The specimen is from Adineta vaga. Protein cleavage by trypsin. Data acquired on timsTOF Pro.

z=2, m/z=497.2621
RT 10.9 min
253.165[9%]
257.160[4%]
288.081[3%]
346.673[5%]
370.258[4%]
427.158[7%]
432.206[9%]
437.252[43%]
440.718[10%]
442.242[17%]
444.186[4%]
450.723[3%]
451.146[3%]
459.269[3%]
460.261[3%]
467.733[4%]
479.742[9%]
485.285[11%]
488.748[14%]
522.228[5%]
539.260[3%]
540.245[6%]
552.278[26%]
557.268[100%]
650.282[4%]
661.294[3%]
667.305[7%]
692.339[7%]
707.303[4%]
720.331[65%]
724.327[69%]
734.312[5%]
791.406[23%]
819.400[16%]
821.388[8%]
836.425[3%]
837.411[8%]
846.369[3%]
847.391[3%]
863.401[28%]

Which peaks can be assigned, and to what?
437.252 y3 +YVR | 552.278 y4 +D | 667.305 y5 +D | 724.327 y6 +G | 440.718 y7++ +R | 442.242 b4 | 557.268 b5 +D | 720.331 b6 +Y | 819.400 b7 +V | 257.160 y2-NH3 | 650.282 y5-NH3 | 707.303 y6-NH3 | 863.401 y7-NH3 | 432.206 y7-NH3++ | 253.165 b2-NH3 | 539.260 b5-H2O | 540.245 b5-NH3 | 692.339 a6 | 791.406 a7 | 488.748 parent-NH3++ | 288.081 int(GDD) | 444.186 int(RGDD) | 451.146 int(GDDY)

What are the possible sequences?
1. LRGDDYVR, probability 99%

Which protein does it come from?
IPO4/5-like TPR repeats domain-containing protein (XAT740_LOCUS31644, A0A815HM54, Adineta ricciae), residues 741 to 748 (not unique: other genes encoding it, 12).

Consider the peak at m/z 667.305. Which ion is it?
What appears at m/z 667.305 is y5, namely the last 5 residues (DDYVR), charge 1+.

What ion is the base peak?
At m/z 557.268 the ion is b5, which denotes the first 5 residues (LRGDD), charge 1+.